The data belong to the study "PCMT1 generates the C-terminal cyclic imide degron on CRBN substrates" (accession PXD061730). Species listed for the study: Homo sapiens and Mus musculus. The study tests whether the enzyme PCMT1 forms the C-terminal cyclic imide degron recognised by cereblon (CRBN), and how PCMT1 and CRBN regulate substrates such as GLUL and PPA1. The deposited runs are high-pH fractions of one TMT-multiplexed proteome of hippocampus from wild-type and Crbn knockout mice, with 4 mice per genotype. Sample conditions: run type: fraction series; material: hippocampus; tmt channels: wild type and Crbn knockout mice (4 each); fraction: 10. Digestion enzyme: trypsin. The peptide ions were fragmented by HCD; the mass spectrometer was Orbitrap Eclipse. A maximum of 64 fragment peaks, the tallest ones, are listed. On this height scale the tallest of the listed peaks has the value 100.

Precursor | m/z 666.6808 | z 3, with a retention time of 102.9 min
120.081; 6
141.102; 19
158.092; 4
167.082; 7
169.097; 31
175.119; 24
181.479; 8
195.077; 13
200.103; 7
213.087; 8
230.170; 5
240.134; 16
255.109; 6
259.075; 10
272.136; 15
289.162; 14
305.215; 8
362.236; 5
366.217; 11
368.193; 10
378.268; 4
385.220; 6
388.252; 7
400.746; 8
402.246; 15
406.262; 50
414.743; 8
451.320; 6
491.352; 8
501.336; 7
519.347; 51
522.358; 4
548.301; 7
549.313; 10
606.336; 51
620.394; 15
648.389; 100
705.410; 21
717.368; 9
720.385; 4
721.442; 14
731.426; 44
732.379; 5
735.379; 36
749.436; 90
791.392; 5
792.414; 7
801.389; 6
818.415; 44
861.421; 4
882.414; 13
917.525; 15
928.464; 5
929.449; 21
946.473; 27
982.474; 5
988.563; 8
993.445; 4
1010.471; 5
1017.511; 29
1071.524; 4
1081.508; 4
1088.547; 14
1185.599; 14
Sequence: (+304.21)-TLETPAAQM(+15.99)EGFLNR [almost certain, 99%]
Mods: a TMTpro tag on the N-terminus and oxidation on M9; Calculated monoisotopic mass: 1997.0213 Da; Precursor mass error: -0.3 ppm; Intensity explained: 81%; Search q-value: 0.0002; Protein: Spectrin beta chain, non-erythrocytic 1 (Sptbn1, Q62261); Protein positions: 2191-2205; Organism: Mus musculus
Assignments: 648.389 (b3), 749.436 (b4), 606.336 (y5), 519.347 (b2), 406.262 (b1), 731.426 (b4-H2O), 818.415 (y7-CH4SO), 735.379 (y6), 169.097 (PA internal), 1017.511 (y9-CH4SO), 946.473 (y8-CH4SO), 175.119 (y1), 141.102 (PA-CO internal), 240.134 (PAA internal), 272.136 (y2-NH3), 620.394 (a3), 917.525 (b6), 402.246 (y3), 1185.599 (y11-CH4SO), 1088.547 (y10-CH4SO), 721.442 (a4), 289.162 (y2), 882.414 (y7), 368.193 (y6^2), 549.313 (y4), 717.368 (y6-H2O), 988.563 (b7), 305.215 (intact tag), 491.352 (a2), 200.103 (AQ internal), 501.336 (b2-H2O), 385.220 (y3-NH3), 120.081 (F immonium), 1010.471 (y8), 378.268 (a1), 1081.508 (y9), 158.092 (y1-NH3), 993.445 (y8-NH3)